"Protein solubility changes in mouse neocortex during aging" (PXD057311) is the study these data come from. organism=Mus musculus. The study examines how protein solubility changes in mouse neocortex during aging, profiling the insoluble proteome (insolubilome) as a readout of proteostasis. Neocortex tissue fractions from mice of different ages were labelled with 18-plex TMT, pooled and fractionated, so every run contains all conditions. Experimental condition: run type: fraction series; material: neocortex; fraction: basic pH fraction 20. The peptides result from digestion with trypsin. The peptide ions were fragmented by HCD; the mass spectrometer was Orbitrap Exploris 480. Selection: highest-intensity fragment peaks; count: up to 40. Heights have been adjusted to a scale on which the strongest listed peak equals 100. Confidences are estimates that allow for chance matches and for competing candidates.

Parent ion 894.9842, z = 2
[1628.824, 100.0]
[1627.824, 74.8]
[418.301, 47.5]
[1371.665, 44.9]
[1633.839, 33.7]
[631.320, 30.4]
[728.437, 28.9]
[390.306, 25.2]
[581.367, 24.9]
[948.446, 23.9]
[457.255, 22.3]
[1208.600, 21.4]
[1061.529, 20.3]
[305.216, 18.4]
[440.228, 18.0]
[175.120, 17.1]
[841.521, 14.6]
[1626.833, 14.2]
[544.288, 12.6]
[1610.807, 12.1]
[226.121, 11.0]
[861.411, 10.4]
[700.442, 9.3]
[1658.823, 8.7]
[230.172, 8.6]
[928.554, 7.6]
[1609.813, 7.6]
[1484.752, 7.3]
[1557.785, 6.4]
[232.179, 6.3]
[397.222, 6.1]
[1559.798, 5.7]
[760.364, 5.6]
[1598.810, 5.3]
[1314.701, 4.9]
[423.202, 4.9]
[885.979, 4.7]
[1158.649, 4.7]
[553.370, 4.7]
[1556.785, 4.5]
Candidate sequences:
1) [+304.2071]-IYFLSTESSPQGR, 99%
Modifications: a TMTpro tag on the N-terminus
Molecular formula: C74[13C]7H126N18[15N]2O25
Calculated monoisotopic mass: 1787.9379 Da
Error: +8.9 ppm
Neutral mass: 1787.954 Da
Order not fixed by the main ion series: P10-G12
Matched peaks: {"175.120": "y1", "226.121": "int PQ", "305.216": "whole tag", "390.306": "a1", "418.301": "b1", "440.228": "y4-NH3", "457.255": "y4", "544.288": "y5", "553.370": "a2", "581.367": "b2", "631.320": "y6", "700.442": "a3", "728.437": "b3", "760.364": "y7", "841.521": "b4", "861.411": "y8", "885.979": "prec-H2O(2+)", "928.554": "b5", "948.446": "y9", "1061.529": "y10", "1158.649": "b7", "1208.600": "y11", "1314.701": "b9-H2O", "1371.665": "y12"}